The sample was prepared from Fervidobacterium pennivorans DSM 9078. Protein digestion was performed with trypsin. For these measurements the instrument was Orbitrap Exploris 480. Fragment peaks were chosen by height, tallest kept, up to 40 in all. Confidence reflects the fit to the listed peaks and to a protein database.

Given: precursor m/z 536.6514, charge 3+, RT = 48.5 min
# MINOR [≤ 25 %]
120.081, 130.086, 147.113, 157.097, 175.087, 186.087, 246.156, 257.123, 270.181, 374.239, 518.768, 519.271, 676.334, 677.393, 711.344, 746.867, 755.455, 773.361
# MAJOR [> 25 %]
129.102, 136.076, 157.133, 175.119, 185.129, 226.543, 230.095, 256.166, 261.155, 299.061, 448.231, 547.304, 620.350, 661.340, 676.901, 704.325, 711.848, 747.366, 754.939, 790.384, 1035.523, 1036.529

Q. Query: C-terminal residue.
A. It is lysine (K).

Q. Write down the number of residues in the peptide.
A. 14 amino acid residues.

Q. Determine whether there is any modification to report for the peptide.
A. No modification to report.

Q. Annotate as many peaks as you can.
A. y1 +K = 147.11, y2 +N = 261.16, y3 +L = 374.24, y10²⁺ = 620.35, y11²⁺ +L = 676.90, y13²⁺ +GV = 754.94, b2 +VG = 157.10, b3 +V = 256.17, y1-NH3 = 130.09, a2 = 129.10, GVL internal = 270.18, QYR internal = 448.23, AQYR internal = 519.27, Y immonium = 136.08

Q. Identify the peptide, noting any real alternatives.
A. VGVLAQYRPHLLNK
Certainty: 99%

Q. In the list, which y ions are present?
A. y1, y2, y3, y10, y11 and y13.

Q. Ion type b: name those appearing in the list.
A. b2 and b3.

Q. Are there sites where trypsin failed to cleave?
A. The peptide contains none.

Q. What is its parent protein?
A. Glucose-1-phosphate adenylyltransferase (glgC, H9U9N4), residues 53 to 66.